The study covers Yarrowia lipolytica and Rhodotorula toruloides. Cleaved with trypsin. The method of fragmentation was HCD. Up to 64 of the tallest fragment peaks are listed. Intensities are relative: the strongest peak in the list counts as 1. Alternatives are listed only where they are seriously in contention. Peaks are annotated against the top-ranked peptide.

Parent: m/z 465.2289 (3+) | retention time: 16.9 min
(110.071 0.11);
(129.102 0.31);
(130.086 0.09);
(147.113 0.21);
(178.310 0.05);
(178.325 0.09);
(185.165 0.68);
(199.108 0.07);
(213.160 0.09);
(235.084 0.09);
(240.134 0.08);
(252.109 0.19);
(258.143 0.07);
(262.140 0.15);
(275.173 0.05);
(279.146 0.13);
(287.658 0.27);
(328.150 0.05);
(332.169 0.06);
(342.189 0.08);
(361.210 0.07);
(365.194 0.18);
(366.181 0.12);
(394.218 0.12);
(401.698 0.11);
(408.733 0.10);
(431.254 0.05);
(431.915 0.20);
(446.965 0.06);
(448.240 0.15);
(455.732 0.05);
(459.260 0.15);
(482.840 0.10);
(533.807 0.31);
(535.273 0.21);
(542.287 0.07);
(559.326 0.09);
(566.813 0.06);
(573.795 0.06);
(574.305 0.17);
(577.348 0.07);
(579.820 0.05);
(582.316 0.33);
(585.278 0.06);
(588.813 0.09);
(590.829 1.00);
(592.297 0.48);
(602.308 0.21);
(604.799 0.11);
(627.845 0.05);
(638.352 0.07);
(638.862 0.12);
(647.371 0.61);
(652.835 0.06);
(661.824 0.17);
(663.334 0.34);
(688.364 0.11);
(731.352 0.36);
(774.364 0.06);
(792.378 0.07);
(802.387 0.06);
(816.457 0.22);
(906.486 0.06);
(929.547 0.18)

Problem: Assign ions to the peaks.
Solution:
  147.113 y1
  262.140 y2
  361.210 y3
  448.240 y4
  535.273 y5
  592.297 y6
  663.334 y7
  332.169 y7²⁺
  792.378 y8
  604.799 y11²⁺
  661.824 y12²⁺
  342.189 b3
  602.308 b5
  731.352 b6
  366.181 b6²⁺
  802.387 b7
  401.698 b7²⁺
  129.102 y1-H2O
  130.086 y1-NH3
  774.364 y8-H2O
  585.278 b5-NH3

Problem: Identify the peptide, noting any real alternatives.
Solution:
1. ANRPYEAGSSVDK [99%]

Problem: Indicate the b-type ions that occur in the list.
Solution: b3, b5, b6 and b7.

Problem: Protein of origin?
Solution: RNA binding protein (AAT19DRAFT_9490, A0A2T0A2D0, Rhodotorula toruloides), residues 442 to 454; number of other genes with the same peptide: 1.

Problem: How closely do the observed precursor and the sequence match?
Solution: theoretical_mz=465.2284; error=+1.1 ppm.

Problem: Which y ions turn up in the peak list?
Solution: y1, y2, y3, y4, y5, y6, y7, y8, y11 and y12.